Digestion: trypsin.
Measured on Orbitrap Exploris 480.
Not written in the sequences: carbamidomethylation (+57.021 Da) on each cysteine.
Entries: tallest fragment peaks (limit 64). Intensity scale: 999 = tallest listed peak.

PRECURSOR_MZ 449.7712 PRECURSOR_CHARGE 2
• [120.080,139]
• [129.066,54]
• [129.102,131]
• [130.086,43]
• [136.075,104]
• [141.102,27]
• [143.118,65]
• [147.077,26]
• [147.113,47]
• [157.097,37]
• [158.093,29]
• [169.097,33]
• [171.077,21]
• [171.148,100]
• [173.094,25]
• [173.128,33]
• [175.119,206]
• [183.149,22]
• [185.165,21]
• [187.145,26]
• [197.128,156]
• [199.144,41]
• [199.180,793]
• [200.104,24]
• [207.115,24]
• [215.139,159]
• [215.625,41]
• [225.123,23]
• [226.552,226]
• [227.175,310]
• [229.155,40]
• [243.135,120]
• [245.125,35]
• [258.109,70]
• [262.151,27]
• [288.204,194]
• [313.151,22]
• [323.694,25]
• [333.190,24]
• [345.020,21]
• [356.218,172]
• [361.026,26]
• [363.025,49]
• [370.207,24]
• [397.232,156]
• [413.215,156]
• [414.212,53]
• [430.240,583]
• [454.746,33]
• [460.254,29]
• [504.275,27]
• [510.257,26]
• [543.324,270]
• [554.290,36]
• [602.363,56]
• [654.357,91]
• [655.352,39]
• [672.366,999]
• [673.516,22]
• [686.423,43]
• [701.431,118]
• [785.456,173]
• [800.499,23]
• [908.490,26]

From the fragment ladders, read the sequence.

Given a precursor m/z of 449.7712 and a charge of 2+, the neutral mass equals 897.528 Da.

y series, C-terminal end first, starting from the mass of water plus a proton (19.018):
y1 175.119: +156.101 = R
y2 262.151: +87.032 = S
y3 333.190: +71.039 = A
y4 430.240: +97.050 = P
y5 543.324: +113.084 = L/I
y6 672.366: +129.042 = E
y7 785.456: +113.090 = L/I
Subtracting the last y ion from MH+: 113.08 = L/I

From a start of one proton (1.007), the b ions read from the N-terminal end:
b2 227.175: +226.168 = tentatively L/I + L/I
b3 356.218: +129.043 = E

Match: IIEIPASR, calculated mass 897.528 Da. The ladders do not distinguish L from I.

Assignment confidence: 99%
Explained peaks: y1 at 175.119, y2 at 262.151, y3 at 333.190, y4 at 430.240, y4++ at 215.625, y5 at 543.324, y6 at 672.366, y7 at 785.456, b2 at 227.175, b3 at 356.218, y1-NH3 at 158.093, y2-NH3 at 245.125, y4-NH3 at 413.215, y6-H2O at 654.357, a2 at 199.180, int. PA-CO at 141.102, int. PA at 169.097, int. IE-CO at 215.139, int. IE-H2O at 225.123, int. IE at 243.135